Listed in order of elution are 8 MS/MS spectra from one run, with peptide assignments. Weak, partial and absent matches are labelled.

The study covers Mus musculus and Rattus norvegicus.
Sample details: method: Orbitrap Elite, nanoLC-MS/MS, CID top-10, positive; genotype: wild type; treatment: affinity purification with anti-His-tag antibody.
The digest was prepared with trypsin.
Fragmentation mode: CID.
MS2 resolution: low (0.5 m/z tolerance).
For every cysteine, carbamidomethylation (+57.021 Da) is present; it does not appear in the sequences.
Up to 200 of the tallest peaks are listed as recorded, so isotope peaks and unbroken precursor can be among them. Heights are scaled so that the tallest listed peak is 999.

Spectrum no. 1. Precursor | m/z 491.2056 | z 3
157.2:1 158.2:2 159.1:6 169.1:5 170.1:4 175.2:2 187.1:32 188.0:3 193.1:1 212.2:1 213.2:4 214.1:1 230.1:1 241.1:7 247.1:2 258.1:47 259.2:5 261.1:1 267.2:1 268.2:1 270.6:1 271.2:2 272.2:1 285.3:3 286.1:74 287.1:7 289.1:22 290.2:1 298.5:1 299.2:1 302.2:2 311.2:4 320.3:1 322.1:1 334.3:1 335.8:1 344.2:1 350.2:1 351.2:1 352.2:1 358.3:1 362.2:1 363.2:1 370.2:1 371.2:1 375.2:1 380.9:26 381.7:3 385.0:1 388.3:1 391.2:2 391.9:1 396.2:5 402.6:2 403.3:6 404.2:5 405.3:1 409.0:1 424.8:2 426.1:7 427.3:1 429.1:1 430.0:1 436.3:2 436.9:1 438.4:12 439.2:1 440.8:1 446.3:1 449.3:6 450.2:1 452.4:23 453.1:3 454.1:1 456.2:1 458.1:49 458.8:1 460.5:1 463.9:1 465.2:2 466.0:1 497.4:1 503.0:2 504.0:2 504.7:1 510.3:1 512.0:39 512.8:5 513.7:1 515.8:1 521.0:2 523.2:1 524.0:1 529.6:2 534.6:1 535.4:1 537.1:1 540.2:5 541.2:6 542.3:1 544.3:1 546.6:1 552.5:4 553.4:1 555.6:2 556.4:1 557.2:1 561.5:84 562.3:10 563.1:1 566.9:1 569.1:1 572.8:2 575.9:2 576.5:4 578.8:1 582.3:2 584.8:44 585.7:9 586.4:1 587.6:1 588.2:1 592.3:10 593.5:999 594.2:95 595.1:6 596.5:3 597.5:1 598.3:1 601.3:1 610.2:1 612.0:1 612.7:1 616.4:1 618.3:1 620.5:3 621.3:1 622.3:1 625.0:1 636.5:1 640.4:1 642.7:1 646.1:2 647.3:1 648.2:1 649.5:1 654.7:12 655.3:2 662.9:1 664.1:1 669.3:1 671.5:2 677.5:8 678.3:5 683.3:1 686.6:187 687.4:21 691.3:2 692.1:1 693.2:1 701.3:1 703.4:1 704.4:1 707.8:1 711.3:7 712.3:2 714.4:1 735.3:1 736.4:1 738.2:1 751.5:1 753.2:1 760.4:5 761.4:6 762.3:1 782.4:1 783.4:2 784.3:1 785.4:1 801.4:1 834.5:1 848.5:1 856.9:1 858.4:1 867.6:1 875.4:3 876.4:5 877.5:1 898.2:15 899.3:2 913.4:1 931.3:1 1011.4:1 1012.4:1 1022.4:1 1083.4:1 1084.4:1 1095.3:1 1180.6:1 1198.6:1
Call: VWYM(ox)DGYHN(deam)NR
Conf.: medium
Could also be: VWYM(ox)DGYHNN(deam)R (very low)
Interpreted peaks for the first candidate:
289.1 → y2
512.0 → y8 2+
593.5 → y9 2+
686.6 → y10 2+
286.1 → b2
584.8 → y9-H2O 2+
258.1 → a2

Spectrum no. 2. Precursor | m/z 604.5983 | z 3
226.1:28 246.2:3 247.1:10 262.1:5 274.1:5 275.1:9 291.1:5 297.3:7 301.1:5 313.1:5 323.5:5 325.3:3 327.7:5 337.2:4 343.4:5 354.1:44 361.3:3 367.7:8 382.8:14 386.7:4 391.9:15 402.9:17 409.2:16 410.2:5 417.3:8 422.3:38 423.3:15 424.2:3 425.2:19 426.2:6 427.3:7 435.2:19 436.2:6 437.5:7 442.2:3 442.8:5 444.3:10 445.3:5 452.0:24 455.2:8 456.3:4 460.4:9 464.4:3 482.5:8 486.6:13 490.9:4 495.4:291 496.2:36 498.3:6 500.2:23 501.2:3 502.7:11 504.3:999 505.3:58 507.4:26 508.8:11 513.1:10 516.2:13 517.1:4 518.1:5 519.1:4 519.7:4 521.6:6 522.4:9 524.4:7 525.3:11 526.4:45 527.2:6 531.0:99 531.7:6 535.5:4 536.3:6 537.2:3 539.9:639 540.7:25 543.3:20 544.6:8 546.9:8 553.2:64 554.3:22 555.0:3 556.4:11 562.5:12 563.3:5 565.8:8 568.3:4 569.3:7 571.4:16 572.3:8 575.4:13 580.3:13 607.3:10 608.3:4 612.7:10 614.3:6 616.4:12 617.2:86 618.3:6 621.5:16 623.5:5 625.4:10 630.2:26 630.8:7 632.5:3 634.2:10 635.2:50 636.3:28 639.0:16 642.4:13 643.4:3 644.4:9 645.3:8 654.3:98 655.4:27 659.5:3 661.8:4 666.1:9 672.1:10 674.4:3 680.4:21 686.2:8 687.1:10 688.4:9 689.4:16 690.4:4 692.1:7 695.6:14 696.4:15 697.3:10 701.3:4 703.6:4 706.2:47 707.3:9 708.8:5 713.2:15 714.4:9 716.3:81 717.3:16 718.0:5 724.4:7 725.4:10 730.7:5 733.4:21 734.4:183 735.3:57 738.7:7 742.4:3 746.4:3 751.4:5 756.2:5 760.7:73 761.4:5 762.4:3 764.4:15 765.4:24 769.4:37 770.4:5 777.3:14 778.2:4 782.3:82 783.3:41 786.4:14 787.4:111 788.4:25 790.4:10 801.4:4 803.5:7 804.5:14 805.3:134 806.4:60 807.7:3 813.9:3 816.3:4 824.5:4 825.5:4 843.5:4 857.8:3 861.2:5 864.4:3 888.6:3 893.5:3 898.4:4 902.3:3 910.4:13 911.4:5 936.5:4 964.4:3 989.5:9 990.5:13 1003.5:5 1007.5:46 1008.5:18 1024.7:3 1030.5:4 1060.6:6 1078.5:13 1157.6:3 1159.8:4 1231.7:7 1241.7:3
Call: unassigned

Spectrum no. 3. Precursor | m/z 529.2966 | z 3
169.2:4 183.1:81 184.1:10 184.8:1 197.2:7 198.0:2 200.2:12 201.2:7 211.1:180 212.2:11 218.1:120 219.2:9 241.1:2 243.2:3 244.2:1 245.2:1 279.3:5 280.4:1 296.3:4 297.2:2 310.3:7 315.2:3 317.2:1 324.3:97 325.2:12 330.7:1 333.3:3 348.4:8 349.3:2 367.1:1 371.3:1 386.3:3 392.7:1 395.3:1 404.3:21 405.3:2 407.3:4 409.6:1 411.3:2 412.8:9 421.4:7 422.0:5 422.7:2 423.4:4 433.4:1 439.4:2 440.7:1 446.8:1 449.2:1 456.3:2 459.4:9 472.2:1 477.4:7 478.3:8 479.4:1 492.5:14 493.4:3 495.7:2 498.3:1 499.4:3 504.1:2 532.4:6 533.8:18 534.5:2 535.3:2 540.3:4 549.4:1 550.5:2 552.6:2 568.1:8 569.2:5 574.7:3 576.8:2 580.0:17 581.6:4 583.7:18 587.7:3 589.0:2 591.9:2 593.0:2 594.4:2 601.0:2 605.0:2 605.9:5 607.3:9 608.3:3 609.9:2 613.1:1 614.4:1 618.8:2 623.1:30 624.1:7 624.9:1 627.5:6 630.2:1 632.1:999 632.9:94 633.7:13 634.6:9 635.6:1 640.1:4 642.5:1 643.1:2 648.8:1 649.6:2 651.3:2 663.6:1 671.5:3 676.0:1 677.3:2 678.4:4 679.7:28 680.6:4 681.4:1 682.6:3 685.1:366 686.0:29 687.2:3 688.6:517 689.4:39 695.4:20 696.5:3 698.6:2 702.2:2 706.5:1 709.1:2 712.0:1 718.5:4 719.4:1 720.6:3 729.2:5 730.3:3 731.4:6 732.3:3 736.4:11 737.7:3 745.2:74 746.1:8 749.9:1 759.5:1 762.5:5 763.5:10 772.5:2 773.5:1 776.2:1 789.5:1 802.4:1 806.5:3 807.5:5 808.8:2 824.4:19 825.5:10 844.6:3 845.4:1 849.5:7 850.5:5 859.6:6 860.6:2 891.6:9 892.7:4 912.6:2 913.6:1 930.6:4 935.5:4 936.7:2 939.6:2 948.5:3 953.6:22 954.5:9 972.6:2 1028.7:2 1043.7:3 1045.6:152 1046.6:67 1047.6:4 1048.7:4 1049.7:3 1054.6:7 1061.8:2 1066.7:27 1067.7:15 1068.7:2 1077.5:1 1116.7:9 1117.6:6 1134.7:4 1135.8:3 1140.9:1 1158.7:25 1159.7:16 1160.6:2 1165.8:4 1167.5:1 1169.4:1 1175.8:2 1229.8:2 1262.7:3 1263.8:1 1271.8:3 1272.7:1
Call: PLIPVLEEYKADAK
Conf.: high
Interpreted peaks:
218.1 → y2
404.3 → y4
695.4 → y6
953.6 → y8
1066.7 → y9
632.1 → y11 2+
688.6 → y12 2+
745.2 → y13 2+
211.1 → b2
324.3 → b3
685.1 → b12 2+
183.1 → a2
405.3 → y4 isotope
696.5 → y6 isotope
954.5 → y8 isotope
1067.7 → y9 isotope

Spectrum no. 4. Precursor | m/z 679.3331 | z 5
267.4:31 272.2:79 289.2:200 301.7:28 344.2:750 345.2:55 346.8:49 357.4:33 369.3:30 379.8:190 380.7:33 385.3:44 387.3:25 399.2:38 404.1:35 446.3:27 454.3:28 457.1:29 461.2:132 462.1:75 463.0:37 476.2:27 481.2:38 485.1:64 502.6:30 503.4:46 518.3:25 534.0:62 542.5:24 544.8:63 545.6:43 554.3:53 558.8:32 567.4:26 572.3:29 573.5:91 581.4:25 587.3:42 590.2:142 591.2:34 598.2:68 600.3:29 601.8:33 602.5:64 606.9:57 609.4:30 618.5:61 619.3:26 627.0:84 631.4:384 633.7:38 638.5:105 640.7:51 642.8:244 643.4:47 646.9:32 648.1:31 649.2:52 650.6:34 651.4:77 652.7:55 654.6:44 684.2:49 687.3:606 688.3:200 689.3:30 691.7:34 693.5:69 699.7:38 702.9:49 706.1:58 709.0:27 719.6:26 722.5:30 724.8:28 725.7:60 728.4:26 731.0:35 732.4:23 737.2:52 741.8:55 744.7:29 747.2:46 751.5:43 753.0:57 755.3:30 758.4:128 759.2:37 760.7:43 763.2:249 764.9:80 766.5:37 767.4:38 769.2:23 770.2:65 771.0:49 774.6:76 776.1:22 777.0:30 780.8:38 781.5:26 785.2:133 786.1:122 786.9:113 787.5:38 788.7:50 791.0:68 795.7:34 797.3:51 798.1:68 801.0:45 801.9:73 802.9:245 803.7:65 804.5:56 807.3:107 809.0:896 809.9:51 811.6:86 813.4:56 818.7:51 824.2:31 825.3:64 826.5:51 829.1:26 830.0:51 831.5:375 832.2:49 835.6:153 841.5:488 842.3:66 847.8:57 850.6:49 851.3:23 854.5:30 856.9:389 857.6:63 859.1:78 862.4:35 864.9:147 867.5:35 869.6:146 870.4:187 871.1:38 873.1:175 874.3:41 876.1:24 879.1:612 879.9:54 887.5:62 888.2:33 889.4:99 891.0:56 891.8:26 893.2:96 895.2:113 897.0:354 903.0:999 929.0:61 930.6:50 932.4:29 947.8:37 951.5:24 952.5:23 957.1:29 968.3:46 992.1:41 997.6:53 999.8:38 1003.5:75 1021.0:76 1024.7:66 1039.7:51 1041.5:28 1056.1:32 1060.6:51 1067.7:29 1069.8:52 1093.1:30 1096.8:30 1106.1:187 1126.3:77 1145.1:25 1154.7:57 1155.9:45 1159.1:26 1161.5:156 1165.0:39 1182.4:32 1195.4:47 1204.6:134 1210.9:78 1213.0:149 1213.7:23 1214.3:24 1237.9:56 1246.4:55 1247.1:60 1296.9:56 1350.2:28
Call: LTGISDPVTVKTSGSRFGSWMTDPLAPEGDNR as its M+1 isotope
Conf.: high
Interpreted peaks:
289.2 → y2
461.2 → y4
590.2 → y5
687.3 → y6
344.2 → y6 2+
758.4 → y7
379.8 → y7 2+
897.0 → y16 2+
385.3 → b4
587.3 → b6
903.0 → b18 2+
631.4 → b19 3+
1213.0 → b23 2+
809.0 → b23 3+
841.5 → b24 3+
879.1 → b25 3+
591.2 → y5 isotope
688.3 → y6 isotope

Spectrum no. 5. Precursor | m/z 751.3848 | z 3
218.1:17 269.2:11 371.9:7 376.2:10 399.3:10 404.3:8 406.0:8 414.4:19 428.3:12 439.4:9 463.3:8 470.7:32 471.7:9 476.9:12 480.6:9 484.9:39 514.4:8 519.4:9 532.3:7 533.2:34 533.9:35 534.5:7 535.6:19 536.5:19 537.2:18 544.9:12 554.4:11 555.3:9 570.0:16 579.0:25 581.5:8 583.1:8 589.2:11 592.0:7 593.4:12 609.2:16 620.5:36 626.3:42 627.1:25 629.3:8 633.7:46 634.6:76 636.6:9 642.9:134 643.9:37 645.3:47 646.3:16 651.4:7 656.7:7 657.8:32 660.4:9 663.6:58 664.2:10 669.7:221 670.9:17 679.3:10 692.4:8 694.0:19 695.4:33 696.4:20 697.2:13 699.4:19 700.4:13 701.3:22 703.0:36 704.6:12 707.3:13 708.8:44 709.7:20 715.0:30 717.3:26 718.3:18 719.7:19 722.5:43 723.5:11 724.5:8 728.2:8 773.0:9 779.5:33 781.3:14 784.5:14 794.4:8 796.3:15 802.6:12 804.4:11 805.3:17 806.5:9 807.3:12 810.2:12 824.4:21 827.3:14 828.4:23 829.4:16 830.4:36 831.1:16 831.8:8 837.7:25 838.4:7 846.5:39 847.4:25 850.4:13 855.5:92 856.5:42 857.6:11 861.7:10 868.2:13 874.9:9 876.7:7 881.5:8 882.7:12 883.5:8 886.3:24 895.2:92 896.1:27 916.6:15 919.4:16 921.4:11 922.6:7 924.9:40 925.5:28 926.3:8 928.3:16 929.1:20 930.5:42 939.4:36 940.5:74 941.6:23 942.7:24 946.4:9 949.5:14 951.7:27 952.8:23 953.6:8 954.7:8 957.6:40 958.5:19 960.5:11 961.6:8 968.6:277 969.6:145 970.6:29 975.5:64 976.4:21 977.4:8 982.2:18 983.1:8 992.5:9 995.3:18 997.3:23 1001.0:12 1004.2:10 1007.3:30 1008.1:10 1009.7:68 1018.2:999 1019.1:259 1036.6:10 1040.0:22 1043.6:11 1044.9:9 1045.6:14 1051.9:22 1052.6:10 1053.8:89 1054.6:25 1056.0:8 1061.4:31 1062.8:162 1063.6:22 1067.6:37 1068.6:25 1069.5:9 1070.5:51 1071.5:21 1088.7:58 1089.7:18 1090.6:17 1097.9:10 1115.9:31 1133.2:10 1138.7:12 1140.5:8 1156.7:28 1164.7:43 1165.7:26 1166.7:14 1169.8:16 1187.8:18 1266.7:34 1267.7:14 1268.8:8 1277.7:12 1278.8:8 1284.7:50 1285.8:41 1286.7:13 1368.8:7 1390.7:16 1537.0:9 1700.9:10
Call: MDELRPLIPVLEEYKADAK and a sodium ion in place of a proton (+21.982 Da), position not fixed by the fragments
Conf.: fairly high
Interpreted peaks:
695.4 → y6
846.5 → y7
975.5 → y8
1088.7 → y9
1284.7 → y11
642.9 → y11 2+
669.7 → y17 3+
645.3 → b5
855.5 → b7
968.6 → b8
484.9 → b8 2+
1164.7 → b10
779.5 → b13 2+
1018.2 → b17 2+
1053.8 → b18 2+
828.4 → y7-H2O
940.5 → a8
646.3 → b5 isotope
696.4 → y6 isotope
847.4 → y7 isotope
856.5 → b7 isotope
969.6 → b8 isotope
976.4 → y8 isotope
1089.7 → y9 isotope
1165.7 → b10 isotope
1285.8 → y11 isotope

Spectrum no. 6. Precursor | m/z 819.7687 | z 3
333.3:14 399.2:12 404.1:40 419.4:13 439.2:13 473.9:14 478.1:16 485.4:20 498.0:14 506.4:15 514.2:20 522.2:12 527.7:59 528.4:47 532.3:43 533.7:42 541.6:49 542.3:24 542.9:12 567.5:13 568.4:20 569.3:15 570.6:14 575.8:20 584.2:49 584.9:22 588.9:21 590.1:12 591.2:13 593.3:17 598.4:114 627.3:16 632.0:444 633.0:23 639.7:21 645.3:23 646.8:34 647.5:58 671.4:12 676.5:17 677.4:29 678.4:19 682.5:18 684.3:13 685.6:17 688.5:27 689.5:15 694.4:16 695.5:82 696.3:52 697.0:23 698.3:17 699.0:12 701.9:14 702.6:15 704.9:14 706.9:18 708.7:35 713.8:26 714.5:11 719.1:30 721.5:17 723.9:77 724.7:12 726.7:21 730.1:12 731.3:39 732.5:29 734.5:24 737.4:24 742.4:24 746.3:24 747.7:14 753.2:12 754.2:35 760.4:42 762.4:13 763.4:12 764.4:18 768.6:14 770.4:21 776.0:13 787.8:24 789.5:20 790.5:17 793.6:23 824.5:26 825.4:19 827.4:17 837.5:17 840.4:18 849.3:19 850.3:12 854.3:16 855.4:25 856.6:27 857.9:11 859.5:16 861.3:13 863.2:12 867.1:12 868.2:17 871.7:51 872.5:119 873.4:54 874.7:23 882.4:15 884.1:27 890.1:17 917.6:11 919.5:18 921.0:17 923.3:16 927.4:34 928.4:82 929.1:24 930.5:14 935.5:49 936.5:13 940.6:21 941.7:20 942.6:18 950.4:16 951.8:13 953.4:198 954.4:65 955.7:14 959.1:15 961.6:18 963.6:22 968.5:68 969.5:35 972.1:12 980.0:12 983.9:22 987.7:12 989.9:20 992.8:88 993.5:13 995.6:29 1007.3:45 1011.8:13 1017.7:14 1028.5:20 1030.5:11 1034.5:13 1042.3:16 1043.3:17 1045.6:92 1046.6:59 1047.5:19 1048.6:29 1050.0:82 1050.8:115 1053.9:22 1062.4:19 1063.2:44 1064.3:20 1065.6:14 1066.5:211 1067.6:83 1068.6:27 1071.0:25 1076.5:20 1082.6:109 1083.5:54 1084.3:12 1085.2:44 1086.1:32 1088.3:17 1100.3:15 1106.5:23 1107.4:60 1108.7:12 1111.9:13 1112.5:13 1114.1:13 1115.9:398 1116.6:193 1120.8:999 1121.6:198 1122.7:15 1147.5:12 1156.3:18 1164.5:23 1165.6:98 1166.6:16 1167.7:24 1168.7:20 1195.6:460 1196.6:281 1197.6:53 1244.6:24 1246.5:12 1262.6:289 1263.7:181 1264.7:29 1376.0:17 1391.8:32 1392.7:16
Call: (fo)-AKMDELRPLIPVLEEYKADAK
Conf.: fairly high
Interpreted peaks:
532.3 → y5
695.5 → y6
824.5 → y7
953.4 → y8
1066.5 → y9
1165.6 → y10
1262.6 → y11
632.0 → y11 2+
928.4 → y16 2+
992.8 → y17 2+
1050.0 → y18 2+
1115.9 → y19 2+
872.5 → b7
1082.6 → b9
1195.6 → b10
598.4 → b10 2+
1391.8 → b12
1120.8 → b19 2+
855.4 → b7-NH3
873.4 → b7 isotope
1067.6 → y9 isotope
1083.5 → b9 isotope
1166.6 → y10 isotope
1196.6 → b10 isotope
1263.7 → y11 isotope
1392.7 → b12 isotope

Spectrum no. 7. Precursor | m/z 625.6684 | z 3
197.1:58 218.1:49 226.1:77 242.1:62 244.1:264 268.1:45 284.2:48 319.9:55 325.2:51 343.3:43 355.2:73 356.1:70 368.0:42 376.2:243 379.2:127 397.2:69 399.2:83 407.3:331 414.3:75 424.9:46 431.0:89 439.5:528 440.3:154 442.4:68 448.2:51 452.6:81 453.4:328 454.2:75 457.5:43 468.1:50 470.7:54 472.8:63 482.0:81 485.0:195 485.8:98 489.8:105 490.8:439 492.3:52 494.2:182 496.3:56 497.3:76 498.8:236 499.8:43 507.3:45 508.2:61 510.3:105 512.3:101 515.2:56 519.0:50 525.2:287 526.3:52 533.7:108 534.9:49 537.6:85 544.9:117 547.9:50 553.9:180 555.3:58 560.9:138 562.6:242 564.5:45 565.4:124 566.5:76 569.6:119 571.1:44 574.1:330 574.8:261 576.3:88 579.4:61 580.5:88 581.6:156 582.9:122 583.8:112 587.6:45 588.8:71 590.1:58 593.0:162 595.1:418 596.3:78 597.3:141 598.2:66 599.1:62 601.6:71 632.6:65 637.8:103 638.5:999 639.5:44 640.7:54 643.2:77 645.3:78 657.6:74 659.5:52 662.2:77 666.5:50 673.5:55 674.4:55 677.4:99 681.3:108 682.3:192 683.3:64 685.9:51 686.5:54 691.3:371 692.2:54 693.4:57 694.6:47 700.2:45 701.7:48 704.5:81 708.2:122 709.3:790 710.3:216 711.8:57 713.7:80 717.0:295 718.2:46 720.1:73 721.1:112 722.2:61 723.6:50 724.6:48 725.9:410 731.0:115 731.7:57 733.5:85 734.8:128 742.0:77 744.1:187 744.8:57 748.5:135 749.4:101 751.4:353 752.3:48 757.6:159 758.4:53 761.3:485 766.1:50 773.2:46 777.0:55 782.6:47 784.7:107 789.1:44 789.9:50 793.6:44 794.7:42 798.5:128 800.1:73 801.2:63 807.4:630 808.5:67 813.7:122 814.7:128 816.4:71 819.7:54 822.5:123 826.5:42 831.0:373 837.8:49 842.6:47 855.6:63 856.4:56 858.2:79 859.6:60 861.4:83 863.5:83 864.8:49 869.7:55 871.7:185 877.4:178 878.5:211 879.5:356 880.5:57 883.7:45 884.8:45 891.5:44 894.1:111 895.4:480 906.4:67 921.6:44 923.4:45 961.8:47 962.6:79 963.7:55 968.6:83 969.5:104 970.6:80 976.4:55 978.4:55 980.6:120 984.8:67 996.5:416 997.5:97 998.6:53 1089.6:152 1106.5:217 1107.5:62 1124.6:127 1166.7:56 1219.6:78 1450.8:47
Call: PVSLQILQTWNTSYPK
Conf.: high
Interpreted peaks:
244.1 → y2
407.3 → y3
494.2 → y4
595.1 → y5
709.3 → y6
895.4 → y7
996.5 → y8
498.8 → y8 2+
1124.6 → y9
562.6 → y9 2+
197.1 → b2
284.2 → b3
397.2 → b4
525.2 → b5
638.5 → b6
751.4 → b7
879.5 → b8
980.6 → b9
490.8 → b9 2+
1166.7 → b10
691.3 → b12 2+
877.4 → y7-H2O
731.0 → y12-H2O 2+
379.2 → b4-H2O
507.3 → b5-H2O
733.5 → b7-H2O
482.0 → b9-H2O 2+
574.8 → b10-H2O 2+
682.3 → b12-H2O 2+
725.9 → b13-H2O 2+
807.4 → b14-H2O 2+
526.3 → b5 isotope
596.3 → y5 isotope
639.5 → b6 isotope
710.3 → y6 isotope
752.3 → b7 isotope
997.5 → y8 isotope

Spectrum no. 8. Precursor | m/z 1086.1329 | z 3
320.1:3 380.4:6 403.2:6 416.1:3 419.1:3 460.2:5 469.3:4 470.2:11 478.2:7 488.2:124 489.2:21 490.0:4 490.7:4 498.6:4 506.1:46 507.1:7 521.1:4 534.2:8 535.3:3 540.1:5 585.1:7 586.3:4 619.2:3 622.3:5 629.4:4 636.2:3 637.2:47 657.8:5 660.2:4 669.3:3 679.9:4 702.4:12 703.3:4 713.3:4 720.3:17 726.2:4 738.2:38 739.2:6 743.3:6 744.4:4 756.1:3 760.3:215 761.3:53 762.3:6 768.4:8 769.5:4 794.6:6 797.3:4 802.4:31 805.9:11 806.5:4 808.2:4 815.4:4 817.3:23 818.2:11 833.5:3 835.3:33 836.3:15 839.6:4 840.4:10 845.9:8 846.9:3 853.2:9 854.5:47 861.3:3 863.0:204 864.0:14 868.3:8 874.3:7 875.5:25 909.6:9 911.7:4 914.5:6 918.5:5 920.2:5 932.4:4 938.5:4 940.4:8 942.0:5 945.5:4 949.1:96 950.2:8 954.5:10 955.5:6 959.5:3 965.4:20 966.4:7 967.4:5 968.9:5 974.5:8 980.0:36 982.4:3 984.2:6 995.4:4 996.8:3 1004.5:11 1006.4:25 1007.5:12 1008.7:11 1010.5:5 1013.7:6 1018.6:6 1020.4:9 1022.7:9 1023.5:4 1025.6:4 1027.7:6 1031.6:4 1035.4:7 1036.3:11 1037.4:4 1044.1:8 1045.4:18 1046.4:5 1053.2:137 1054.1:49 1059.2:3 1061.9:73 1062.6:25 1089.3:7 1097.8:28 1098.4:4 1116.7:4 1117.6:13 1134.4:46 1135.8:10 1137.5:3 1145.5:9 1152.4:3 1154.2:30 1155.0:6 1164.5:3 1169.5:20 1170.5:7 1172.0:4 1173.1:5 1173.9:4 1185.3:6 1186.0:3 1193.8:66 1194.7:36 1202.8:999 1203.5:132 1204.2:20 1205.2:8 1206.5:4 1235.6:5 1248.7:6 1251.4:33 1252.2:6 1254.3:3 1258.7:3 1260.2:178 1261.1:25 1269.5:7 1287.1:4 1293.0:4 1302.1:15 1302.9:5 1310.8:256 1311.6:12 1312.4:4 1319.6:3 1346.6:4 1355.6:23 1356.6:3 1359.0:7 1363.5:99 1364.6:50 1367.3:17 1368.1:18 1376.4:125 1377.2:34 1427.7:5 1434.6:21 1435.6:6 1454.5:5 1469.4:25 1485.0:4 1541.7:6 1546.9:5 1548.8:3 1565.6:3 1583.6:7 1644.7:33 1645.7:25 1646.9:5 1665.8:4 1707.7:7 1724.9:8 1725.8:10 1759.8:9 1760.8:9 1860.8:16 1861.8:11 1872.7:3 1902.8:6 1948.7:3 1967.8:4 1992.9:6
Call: (fo)-FGSWMTDPLAPEGDNRVWYMDGYHNNR
Conf.: fairly high
Interpreted peaks:
760.3 → y6
1006.4 → y8
1169.5 → y9
1355.6 → y10
863.0 → y13 2+
949.1 → y15 2+
1061.9 → y17 2+
1154.2 → y19 2+
1202.8 → y20 2+
1260.2 → y21 2+
1310.8 → y22 2+
1376.4 → y23 2+
1469.4 → y24 2+
980.0 → y24 3+
506.1 → b4
637.2 → b5
738.2 → b6
1134.4 → b10
1053.2 → y17-H2O 2+
488.2 → b4-H2O
835.3 → b7-H2O
1203.5 → a11
489.2 → b4-H2O isotope
507.1 → b4 isotope
739.2 → b6 isotope
761.3 → y6 isotope
836.3 → b7-H2O isotope
1007.5 → y8 isotope
1170.5 → y9 isotope
1356.6 → y10 isotope